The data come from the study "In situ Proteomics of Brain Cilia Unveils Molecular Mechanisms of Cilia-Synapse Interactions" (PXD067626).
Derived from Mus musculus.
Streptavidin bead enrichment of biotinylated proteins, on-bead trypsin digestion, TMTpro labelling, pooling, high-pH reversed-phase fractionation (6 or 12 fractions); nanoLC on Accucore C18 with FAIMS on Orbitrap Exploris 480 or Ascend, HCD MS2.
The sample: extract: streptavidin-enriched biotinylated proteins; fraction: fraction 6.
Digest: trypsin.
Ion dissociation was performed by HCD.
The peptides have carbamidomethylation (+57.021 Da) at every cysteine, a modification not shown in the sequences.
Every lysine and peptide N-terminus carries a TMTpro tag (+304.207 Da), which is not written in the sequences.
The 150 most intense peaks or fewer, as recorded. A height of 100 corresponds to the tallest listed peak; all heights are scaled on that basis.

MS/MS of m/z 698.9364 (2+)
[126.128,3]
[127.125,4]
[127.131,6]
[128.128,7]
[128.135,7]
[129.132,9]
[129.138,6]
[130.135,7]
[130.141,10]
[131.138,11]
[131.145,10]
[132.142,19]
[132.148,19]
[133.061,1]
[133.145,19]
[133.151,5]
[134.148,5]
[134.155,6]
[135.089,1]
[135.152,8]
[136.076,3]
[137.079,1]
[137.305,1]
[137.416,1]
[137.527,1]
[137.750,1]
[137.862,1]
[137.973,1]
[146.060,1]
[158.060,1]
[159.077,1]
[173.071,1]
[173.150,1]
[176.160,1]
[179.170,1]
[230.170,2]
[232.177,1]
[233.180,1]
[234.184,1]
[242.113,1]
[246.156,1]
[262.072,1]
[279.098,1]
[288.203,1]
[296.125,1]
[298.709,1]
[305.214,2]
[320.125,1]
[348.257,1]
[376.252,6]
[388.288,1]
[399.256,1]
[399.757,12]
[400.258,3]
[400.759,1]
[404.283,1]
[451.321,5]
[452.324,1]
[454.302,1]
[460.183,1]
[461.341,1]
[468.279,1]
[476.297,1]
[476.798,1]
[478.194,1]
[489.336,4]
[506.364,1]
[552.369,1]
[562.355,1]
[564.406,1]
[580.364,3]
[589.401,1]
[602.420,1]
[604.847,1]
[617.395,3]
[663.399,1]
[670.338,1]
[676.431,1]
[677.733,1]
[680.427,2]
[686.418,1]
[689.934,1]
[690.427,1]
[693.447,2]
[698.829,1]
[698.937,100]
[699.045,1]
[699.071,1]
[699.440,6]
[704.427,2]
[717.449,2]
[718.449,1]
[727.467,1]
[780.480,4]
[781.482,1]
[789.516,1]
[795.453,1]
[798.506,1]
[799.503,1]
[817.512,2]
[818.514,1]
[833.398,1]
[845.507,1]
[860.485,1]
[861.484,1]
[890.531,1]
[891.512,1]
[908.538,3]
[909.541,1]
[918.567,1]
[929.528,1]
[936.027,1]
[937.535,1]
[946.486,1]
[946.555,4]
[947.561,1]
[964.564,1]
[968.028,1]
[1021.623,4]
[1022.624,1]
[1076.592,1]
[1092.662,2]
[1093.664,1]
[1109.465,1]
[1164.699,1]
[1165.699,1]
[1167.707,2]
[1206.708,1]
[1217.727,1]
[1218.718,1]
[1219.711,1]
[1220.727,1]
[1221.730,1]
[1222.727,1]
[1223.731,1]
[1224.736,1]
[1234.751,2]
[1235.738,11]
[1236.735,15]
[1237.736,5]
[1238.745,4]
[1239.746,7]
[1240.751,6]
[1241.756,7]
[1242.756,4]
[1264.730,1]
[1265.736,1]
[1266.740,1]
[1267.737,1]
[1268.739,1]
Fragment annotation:
m/z 451.321: y(1)
m/z 580.364: y(2)
m/z 693.447: y(3)
m/z 780.480: y(4)
m/z 908.538: y(5)
m/z 1021.623: y(6)
m/z 376.252: b(1)
m/z 489.336: b(2)
m/z 617.395: b(3)
m/z 704.427: b(4)
m/z 817.512: b(5)
m/z 946.555: b(6)
m/z 562.355: y(2)-H2O
m/z 890.531: y(5)-H2O
m/z 891.512: y(5)-NH3
m/z 686.418: b(4)-H2O
m/z 799.503: b(5)-H2O
m/z 929.528: b(6)-NH3
m/z 348.257: a(1)
m/z 461.341: a(2)
m/z 589.401: a(3)
m/z 676.431: a(4)
m/z 789.516: a(5)
m/z 689.934: precursor-H2O²⁺
m/z 690.427: precursor-NH3²⁺
m/z 698.937: precursor²⁺
m/z 305.214: whole tag
m/z 126.128: reporter ion
m/z 127.125: reporter ion
m/z 127.131: reporter ion
m/z 128.128: reporter ion
m/z 128.135: reporter ion
m/z 129.132: reporter ion
m/z 129.138: reporter ion
m/z 130.135: reporter ion
m/z 130.141: reporter ion
m/z 131.138: reporter ion
m/z 131.145: reporter ion
m/z 132.142: reporter ion
m/z 132.148: reporter ion
m/z 133.145: reporter ion
m/z 133.151: reporter ion
m/z 134.148: reporter ion
m/z 134.155: reporter ion
m/z 135.152: reporter ion
m/z 452.324: y(1)+i
m/z 699.440: precursor²⁺+i
m/z 781.482: y(4)+i
m/z 818.514: b(5)+i
m/z 909.541: y(5)+i
m/z 947.561: b(6)+i
m/z 1022.624: y(6)+i
Top candidate: ALQSIEK
Assignment confidence: secure
Molecular formula: C50[13C]14H111N11[15N]4O18
Theoretical neutral mass: 1395.8583 Da
Precursor mass error: -0.0 ppm
Bond coverage: 6 of 6
Taxon: Mus musculus
Order not shown by the fragments: none